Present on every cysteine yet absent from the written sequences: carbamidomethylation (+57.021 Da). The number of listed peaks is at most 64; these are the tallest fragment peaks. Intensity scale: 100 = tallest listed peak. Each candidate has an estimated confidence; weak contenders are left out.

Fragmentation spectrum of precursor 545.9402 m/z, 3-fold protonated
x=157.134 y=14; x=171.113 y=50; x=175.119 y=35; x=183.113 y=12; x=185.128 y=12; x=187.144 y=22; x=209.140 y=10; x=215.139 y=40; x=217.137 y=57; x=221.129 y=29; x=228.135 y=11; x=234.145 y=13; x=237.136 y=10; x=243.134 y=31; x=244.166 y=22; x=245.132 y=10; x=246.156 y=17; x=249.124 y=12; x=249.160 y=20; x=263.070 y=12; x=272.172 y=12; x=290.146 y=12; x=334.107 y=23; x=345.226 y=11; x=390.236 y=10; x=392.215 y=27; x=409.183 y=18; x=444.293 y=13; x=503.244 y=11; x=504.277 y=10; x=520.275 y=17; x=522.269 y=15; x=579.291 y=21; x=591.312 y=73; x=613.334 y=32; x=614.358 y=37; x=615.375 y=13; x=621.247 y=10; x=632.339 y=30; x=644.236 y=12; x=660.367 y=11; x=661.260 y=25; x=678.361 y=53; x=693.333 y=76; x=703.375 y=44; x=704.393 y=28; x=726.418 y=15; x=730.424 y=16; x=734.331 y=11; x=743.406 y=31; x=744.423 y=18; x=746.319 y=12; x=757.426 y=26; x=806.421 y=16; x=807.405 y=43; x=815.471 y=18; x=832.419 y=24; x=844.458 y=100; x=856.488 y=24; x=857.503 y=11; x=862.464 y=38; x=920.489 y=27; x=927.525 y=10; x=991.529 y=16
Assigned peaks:
ion	m/z
b3	334.107
y4	392.215
y5-NH3	503.244
y5	520.275
y6	591.312
b6-NH3	644.236
b6	661.260
y7	704.393
y9-H2O	844.458
y9	862.464
Interpretation: ADM[+15.9949]VNNLGTIAQSGTK
Assignment confidence: 0.90
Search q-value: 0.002 | Observed mass: 1634.799 Da | Stretches of unproven order: A1-M3, V4-N6, G8-T9, S13-K16

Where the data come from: The digestion used trypsin. MS instrument: Q Exactive.